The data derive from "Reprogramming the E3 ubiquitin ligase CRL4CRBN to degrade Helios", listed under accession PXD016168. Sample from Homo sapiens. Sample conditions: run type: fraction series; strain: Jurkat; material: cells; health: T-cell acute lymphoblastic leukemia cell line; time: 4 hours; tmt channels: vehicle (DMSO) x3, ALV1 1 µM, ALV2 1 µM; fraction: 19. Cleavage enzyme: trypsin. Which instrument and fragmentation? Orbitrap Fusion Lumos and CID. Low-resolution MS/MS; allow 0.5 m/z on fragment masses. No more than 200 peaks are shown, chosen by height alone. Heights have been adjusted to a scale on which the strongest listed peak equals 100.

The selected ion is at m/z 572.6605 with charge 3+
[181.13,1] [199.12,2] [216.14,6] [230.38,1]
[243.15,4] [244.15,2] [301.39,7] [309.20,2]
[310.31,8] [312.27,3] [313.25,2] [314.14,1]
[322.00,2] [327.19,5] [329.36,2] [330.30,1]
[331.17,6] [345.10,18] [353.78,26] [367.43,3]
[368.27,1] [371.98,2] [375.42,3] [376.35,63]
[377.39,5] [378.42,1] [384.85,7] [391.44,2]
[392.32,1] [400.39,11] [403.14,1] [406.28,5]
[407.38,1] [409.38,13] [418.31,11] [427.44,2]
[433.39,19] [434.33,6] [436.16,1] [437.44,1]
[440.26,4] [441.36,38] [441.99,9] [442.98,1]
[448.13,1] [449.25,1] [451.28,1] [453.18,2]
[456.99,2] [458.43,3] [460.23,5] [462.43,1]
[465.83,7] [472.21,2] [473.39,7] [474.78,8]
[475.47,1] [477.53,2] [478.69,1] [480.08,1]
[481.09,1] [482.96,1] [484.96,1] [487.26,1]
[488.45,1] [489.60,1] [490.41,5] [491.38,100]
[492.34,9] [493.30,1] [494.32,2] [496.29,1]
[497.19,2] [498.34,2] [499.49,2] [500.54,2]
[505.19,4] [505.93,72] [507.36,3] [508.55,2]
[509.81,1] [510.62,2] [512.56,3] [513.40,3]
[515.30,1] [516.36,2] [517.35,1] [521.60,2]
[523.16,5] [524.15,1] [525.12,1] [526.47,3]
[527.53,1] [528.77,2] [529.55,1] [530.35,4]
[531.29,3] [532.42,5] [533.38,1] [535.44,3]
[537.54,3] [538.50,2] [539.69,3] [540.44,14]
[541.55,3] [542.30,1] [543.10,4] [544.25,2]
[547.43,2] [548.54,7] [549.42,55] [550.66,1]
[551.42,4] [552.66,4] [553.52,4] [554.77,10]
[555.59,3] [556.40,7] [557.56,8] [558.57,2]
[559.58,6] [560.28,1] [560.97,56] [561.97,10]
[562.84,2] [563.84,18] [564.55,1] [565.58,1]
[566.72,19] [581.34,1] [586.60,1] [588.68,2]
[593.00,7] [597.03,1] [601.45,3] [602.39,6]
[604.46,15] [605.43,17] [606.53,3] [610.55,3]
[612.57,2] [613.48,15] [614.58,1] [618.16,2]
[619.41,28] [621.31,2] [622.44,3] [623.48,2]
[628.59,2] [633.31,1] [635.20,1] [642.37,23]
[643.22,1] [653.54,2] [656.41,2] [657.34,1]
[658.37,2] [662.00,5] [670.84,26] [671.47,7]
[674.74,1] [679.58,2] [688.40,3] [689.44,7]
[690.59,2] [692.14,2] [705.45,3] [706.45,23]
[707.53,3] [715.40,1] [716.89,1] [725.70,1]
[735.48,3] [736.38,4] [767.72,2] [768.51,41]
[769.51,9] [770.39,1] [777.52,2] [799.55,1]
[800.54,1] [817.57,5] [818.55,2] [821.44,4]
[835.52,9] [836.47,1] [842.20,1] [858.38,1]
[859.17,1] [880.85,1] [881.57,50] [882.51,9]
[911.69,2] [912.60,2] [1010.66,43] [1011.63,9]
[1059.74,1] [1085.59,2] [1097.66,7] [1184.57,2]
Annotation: {"376.35": "y1 +K[+229.1629]", "491.38": "y2 +D", "619.41": "y3 +Q", "310.31": "y3++", "706.45": "y4 +S", "353.78": "y4++", "835.52": "y5 +E", "418.31": "y5++", "474.78": "y6++ +I", "556.40": "y7++ +Y", "605.43": "b3 +[+229.1629]-LYV", "768.51": "b4 +Y", "881.57": "b5 +I", "441.36": "b5++", "1010.66": "b6 +E", "505.93": "b6++", "1097.66": "b7 +S", "549.42": "b7++", "613.48": "b8++ +Q", "670.84": "b9++ +D", "473.39": "y2-H2O", "602.39": "y3-NH3", "688.40": "y4-H2O", "689.44": "y4-NH3", "409.38": "y5-H2O++", "540.44": "b7-H2O++", "604.46": "b8-H2O++", "566.72": "parent-H2O+++", "377.39": "y1 iso1", "492.34": "y2 iso1", "606.53": "b3 iso1", "690.59": "y4-NH3 iso1", "707.53": "y4 iso1", "769.51": "b4 iso1", "836.47": "y5 iso1", "882.51": "b5 iso1", "1011.63": "b6 iso1"}
Likeliest peptide: [+229.1629]-LYVYIESQDK[+229.1629]
Chance of being right: 0.99
Alternative assignments: none close
PTMs: a TMT 6/10/11-plex tag on the N-terminus and a TMT 6/10/11-plex tag on K10 | Formula: C74[13C]8H128N14[15N]2O23 | Theoretical neutral mass: 1714.9547 Da | Error: +2.9 ppm | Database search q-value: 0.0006 | Source protein: Vacuolar protein sorting-associated protein 53 homolog (VPS53, Q5VIR6) | Location: 429-438 | Observed mass: 1714.960 Da | Peptide ends: one end was not made by the enzyme